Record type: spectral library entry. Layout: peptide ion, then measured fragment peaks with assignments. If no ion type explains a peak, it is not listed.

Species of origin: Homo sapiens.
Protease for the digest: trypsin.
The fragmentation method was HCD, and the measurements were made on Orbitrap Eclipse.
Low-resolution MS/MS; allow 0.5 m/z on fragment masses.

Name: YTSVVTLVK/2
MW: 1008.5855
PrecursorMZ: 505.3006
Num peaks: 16
85.98 97 Imm-L/I
129.13 27 y1-H2O
147.11 21 y1
237.13 87 a2
246.19 17 y2
265.06 31 b2
334.12 19 b3-H2O
460.32 18 y4
496.39 16 precursor-H2O++
550.35 41 b5
559.32 44 y5
658.49 24 y6
745.52 100 y7
845.49 40 b8-H2O
846.56 44 y8
847.68 18 y8 iso1
Match probability: 99%